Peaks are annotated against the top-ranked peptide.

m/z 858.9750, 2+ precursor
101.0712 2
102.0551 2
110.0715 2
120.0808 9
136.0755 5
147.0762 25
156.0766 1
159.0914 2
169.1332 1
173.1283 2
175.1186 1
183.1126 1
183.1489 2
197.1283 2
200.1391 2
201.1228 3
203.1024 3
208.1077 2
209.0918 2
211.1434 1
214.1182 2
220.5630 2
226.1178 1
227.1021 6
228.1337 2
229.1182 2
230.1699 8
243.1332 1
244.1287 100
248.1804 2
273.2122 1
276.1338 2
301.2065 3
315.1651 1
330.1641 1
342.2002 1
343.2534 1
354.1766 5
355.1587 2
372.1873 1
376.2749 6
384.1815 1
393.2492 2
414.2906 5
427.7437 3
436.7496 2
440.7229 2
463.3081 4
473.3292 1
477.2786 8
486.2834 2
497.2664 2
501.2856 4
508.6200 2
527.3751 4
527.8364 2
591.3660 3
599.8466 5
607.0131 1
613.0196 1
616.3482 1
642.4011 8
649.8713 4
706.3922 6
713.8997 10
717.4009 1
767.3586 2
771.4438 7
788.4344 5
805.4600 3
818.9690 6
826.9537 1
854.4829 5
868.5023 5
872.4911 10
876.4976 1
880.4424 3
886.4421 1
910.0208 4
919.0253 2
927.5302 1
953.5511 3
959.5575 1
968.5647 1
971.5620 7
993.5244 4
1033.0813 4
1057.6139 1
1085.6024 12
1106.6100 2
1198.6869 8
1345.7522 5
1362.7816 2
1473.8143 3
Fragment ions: [(147.0762, "y1"), (244.1287, "y2"), (372.1873, "y3"), (301.2065, "b1"), (414.2906, "b2"), (527.3751, "b3"), (642.4011, "b4"), (771.4438, "b5"), (872.4911, "b6"), (971.5620, "b7"), (1085.6024, "b8"), (1198.6869, "b9"), (1345.7522, "b10"), (1473.8143, "b11"), (226.1178, "y2-H2O"), (227.1021, "y2-NH3"), (354.1766, "y3-H2O"), (355.1587, "y3-NH3"), (854.4829, "b6-H2O"), (953.5511, "b7-H2O"), (273.2122, "a1"), (1057.6139, "a8"), (173.1283, "int. TV-CO"), (183.1126, "int. TV-H2O"), (200.1391, "int. NL-CO"), (201.1228, "int. TV"), (214.1182, "int. VN"), (228.1337, "int. NL"), (229.1182, "int. ID"), (276.1338, "int. FQ"), (315.1651, "int. TVN"), (330.1641, "int. ETV"), (342.2002, "int. IID"), (101.0712, "Imm-Q"), (102.0551, "Imm-E"), (120.0808, "Imm-F"), (230.1699, "cleaved tag")]
Best candidate: [TMT6plex]-AIIDETVNLFQPQ, very strong
Chemical formula: C75[13C]4H126N17[15N]O24
Share of listed intensity explained: 64%
Bond coverage: 12 of 12
Order not fixed by the main ion series: none

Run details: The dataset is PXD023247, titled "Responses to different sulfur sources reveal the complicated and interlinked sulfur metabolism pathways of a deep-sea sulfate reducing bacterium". The sample material stems from Oceanidesulfovibrio marinus. Experimental condition: run type: fraction series; strain: CS1; material: cells. The enzyme used for digestion was trypsin. Instrument: Q Exactive Plus (fragmentation by HCD).